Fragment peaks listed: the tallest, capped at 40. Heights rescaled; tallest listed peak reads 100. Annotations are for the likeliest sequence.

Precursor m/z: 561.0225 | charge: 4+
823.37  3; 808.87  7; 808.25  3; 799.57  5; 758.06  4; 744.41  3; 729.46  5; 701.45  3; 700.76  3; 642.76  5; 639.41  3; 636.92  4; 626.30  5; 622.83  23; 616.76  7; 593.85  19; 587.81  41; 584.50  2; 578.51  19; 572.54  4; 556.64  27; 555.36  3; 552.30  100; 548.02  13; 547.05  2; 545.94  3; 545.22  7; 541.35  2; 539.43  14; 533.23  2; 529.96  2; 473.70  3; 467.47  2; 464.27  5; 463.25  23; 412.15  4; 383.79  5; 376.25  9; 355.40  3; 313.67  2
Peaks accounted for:
y1 +K(+229.16) 376.25
y2 +S 463.25
y3 +Y 626.30
b9^2+ 473.70
b10^2+ +Y 555.36
b11^2+ +Y 636.92
b12^2+ +Q 700.76
b13^2+ +G 729.46
b15^3+ +GT 539.43
b16^3+ +Y 593.85
b17^3+ +S 622.83
y6-18 823.37
b5-18 545.22
b16-18^3+ 587.81
precursor-18^4+ 556.64
y2 M+1 464.27
Best candidate: C(+57.02)HAGHLNGVYYQGGTYSK(+229.16)
Estimated confidence: almost certain, 99%
Molecular formula: C96[13C]4H146N27[15N]O29S
Monoisotopic mass: 2240.0636 Da
Error: -1.2 ppm

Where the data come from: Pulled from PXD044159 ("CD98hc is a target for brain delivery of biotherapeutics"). Sample from Homo sapiens. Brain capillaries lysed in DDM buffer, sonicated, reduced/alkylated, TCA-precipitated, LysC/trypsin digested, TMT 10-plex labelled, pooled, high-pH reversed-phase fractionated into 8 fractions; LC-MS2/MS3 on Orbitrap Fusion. Digestion enzyme: trypsin. Measured on Orbitrap Fusion (CID). Fragments were measured at unit resolution, so match them within 0.5 m/z.